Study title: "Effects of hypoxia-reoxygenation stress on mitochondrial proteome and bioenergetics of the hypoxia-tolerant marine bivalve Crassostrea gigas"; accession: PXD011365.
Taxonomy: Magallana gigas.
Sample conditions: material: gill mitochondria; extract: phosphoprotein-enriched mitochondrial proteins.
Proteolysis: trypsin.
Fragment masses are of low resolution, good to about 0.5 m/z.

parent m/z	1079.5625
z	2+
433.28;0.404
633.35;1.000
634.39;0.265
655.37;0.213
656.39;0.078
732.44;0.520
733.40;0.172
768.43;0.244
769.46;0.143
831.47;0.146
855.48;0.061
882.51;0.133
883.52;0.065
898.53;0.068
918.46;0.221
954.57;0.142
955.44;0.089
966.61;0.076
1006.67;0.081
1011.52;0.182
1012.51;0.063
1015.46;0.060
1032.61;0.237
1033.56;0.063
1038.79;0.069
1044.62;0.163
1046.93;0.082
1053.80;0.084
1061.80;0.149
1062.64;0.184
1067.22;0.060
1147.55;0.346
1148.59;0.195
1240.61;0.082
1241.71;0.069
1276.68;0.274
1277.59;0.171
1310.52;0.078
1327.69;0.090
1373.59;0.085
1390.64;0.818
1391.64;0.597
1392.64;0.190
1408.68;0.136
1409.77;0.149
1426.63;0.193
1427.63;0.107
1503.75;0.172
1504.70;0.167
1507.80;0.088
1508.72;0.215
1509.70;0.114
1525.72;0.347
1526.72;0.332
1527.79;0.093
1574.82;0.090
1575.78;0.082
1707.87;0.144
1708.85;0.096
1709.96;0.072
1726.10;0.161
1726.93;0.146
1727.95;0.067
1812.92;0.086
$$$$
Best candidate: LLVEEAINEDNSVVSLSQAK - 0.99
Modified residues: none | Formula: C92H156N24O35 | Theoretical neutral mass: 2157.1165 Da | Precursor error: -2.8 ppm | Explained intensity: 82% | Bond coverage: 13 of 19 | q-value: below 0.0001 | Observed mass: 2157.110 Da
What each peak is:
433.28 y4
633.35 y6
732.44 y7
831.47 y8
918.46 y9
1032.61 y10
1147.55 y11
1276.68 y12
1390.64 y13
1503.75 y14
1574.82 y15
966.61 y18^2+
655.37 b6
768.43 b7
882.51 b8
1011.52 b9
1240.61 b11
1327.69 b12
1426.63 b13
1525.72 b14
1812.92 b17
1015.46 y10-17
1373.59 y13-17
1310.52 b12-17
1408.68 b13-18
1409.77 b13-17
1507.80 b14-18
1508.72 b14-17
1707.87 b16-18
634.39 y6 isotope
656.39 b6 isotope
733.40 y7 isotope
769.46 b7 isotope
883.52 b8 isotope
1012.51 b9 isotope
1033.56 y10 isotope
1148.59 y11 isotope
1241.71 b11 isotope
1277.59 y12 isotope
1391.64 y13 isotope
1427.63 b13 isotope
1504.70 y14 isotope
1509.70 b14-17 isotope
1526.72 b14 isotope
1575.78 y15 isotope